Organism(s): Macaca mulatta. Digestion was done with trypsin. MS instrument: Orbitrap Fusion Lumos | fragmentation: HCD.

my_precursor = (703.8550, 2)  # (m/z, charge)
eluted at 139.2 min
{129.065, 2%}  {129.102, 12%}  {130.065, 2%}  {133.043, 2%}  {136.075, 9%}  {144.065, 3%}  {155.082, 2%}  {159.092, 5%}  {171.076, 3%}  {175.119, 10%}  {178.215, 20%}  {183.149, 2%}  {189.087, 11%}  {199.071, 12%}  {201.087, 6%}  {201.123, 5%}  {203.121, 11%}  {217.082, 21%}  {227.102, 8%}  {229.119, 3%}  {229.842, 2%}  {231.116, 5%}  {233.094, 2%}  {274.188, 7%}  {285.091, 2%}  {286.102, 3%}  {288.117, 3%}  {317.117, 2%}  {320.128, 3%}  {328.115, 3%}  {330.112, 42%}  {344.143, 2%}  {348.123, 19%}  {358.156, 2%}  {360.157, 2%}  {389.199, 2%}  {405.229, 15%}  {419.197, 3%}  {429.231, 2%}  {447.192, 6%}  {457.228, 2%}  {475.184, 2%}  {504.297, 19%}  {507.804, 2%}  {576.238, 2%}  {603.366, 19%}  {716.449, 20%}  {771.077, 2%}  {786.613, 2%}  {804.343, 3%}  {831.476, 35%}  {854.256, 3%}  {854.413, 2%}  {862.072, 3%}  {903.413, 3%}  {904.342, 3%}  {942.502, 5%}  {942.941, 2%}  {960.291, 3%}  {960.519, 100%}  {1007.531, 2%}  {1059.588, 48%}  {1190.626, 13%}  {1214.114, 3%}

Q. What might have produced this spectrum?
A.
* DTMVEDLVVMVR (confident, 99%)

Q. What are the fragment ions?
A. 175.119 y1; 274.188 y2; 405.229 y3; 504.297 y4; 603.366 y5; 716.449 y6; 831.476 y7; 960.519 y8; 1059.588 y9; 1190.626 y10; 217.082 b2; 348.123 b3; 447.192 b4; 576.238 b5; 804.343 b7; 903.413 b8; 942.502 y8-18; 199.071 b2-18; 330.112 b3-18; 189.087 a2; 320.128 a3; 419.197 a4; 201.123 internal VE-28; 203.121 internal MV-28; 229.119 internal VE; 231.116 internal MV; 233.094 internal TM; 344.143 internal VED; 360.157 internal MVE; 457.228 internal VEDL; 475.184 internal MVED

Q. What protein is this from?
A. Complement component C8 beta chain (EGK_00817, G7MH97), residues 417 to 428; the same sequence is also encoded elsewhere (other genes: 1).

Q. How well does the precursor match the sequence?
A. Error in ppm: +0.7 (calculated m/z 703.8545).

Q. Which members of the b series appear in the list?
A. b2, b3, b4, b5, b7 and b8.